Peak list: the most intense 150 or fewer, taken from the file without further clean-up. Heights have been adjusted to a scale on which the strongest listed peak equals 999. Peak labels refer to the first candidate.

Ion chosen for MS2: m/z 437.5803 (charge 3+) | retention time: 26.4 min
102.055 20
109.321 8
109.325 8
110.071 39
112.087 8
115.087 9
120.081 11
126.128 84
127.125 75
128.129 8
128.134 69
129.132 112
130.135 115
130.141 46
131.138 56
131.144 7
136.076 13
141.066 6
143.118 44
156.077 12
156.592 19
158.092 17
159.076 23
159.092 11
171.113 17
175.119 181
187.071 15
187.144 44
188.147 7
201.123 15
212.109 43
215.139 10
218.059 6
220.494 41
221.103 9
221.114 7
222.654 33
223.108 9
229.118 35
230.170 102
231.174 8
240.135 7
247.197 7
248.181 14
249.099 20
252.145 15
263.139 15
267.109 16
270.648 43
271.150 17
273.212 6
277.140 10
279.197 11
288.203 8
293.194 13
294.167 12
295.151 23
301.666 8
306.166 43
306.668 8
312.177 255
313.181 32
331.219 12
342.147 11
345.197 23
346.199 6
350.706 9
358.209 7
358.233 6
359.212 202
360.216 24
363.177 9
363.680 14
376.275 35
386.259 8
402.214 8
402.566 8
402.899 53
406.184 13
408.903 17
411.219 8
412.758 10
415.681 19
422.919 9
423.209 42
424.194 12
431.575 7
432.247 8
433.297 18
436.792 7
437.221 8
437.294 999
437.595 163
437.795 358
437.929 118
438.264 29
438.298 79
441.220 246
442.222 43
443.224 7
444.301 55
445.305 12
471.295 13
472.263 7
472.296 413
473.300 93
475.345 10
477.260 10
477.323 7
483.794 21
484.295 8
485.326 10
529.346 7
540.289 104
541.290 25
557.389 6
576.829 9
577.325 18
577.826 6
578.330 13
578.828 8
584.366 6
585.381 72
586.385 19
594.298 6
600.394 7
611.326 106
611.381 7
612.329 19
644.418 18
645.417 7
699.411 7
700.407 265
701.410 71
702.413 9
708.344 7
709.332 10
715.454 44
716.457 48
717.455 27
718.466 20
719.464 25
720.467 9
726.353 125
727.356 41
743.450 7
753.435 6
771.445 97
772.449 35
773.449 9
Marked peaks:
175.119	y1
312.177	y2
156.592	y2^2
441.220	y3
221.114	y3^2
540.289	y4
270.648	y4^2
611.326	y5
306.166	y5^2
726.353	y6
363.680	y6^2
359.212	b1
472.296	b2
585.381	b3
700.407	b4
771.445	b5
158.092	y1-NH3
294.167	y2-H2O
295.151	y2-NH3
423.209	y3-H2O
424.194	y3-NH3
212.109	y3-H2O^2
594.298	y5-NH3
708.344	y6-H2O
709.332	y6-NH3
411.219	y7-H2O^2
753.435	b5-H2O
331.219	a1
444.301	a2
557.389	a3
743.450	a5
431.575	prec-H2O^3
143.118	AV-CO internal
159.076	DA-CO internal
171.113	AV internal
187.071	DA internal
201.123	ID-CO internal
229.118	ID internal
249.099	EH-H2O internal
267.109	EH internal
102.055	immonium E
110.071	immonium H
112.087	immonium R-NH3
230.170	whole tag
126.128	reporter
127.125	reporter
128.129	reporter
128.134	reporter
129.132	reporter
130.135	reporter
130.141	reporter
131.138	reporter
131.144	reporter
231.174	whole tag isotope
271.150	y4^2 isotope
306.668	y5^2 isotope
313.181	y2 isotope
360.216	b1 isotope
442.222	y3 isotope
443.224	y3 2nd isotope
445.305	a2 isotope
473.300	b2 isotope
541.290	y4 isotope
586.385	b3 isotope
612.329	y5 isotope
701.410	b4 isotope
702.413	b4 2nd isotope
727.356	y6 isotope
772.449	b5 isotope
773.449	b5 2nd isotope
Best hit: (tmt)-EIIDAVEHR
Assignment confidence: 99%
Alternatives: n/a
Modifications: a TMT 6/10/11-plex tag on the N-terminus | Formula: C54[13C]4H96N15[15N]O18 | Precursor error: -0.2 ppm | Intensity explained: 58% | Bonds covered: 8 of 8 | Source protein: 4-hydroxy-3-methylbut-2-enyl diphosphate reductase (ispH, A0ABX6NL49) | Position in protein: 260-268 | Species: Oceanidesulfovibrio marinus | Measured neutral mass: 1309.719 Da

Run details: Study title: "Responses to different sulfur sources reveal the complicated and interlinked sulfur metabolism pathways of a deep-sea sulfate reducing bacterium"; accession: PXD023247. In terms of species, the sample is from Oceanidesulfovibrio marinus. Sample details: run type: fraction series; strain: CS1; material: cells. Proteins were digested with trypsin. Which instrument and fragmentation? Q Exactive Plus and HCD.